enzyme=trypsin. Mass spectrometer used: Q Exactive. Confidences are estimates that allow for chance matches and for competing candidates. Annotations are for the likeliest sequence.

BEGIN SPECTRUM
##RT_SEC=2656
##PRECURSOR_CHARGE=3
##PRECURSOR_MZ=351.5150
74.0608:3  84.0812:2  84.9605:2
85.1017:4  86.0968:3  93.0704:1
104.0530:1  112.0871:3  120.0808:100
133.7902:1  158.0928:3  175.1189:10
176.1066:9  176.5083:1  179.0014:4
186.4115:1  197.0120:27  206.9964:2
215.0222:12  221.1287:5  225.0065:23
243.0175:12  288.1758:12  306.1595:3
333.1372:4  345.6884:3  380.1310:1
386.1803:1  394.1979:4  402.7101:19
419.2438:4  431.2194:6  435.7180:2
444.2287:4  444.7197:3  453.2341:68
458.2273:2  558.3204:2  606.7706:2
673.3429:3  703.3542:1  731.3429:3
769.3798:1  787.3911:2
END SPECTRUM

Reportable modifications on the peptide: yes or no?
No modifications to list.

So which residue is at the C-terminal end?
R (arginine).

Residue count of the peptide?
Peptide length = 8 residues.

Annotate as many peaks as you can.
ion	m/z
y1 +R	175.12
y2 +M	306.16
y3 +L	419.24
y4(2+) +R	288.18
y5(2+) +D	345.69
y6(2+) +N	402.71
y7(2+) +T	453.23
y1-NH3	158.09
y4-NH3	558.32
y5-NH3	673.34
y6-NH3	787.39
y6-NH3(2+)	394.20
y7-H2O(2+)	444.23
y7-NH3(2+)	444.72
a2	221.13
internal-NDR	386.18
T immonium	74.06
L/I immonium	86.10
M immonium	104.05
R-NH3 immonium	112.09
F immonium	120.08

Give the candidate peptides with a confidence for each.
FTNDRLMR
Probability correct: 0.99

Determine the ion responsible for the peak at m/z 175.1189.
m/z 175.1189: y1, the last residue (R), charge 1+.